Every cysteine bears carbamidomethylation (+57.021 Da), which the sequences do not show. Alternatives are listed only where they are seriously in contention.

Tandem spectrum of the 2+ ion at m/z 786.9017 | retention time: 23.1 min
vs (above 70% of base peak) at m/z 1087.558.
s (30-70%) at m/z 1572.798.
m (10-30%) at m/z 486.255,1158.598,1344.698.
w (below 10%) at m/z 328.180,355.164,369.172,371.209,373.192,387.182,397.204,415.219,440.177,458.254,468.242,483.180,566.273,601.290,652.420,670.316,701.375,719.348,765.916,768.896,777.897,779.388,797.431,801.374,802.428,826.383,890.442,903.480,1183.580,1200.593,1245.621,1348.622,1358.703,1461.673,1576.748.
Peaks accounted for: 701.38 -> y6, 802.43 -> y7, 903.48 -> y8, 1087.56 -> y10, 1158.60 -> y11, 1245.62 -> y12, 1344.70 -> y13, 415.22 -> b4, 486.26 -> b5, 1200.59 -> b12, 397.20 -> b4-H2O, 468.24 -> b5-H2O, 1183.58 -> b12-NH3, 777.90 -> precursor-H2O 2+, 1572.80 -> precursor
Top candidate: LDVSAPSTTNTIEPK
Confidence in the match: confident
Elemental formula: C67H113N17O26 | Calculated monoisotopic mass: 1571.8043 Da | Matched intensity: 80% | From protein: Uncharacterized protein (PDIGIT_LOCUS5295, A0A9W4UAU3) | Protein's organism: Periconia digitata | Neutral mass: 1571.789 Da

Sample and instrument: Sample species: Periconia digitata. The sample: strain: Y3 (CNCM I-4278); material: mycelium. The protease here was trypsin. Acquired on timsTOF Pro.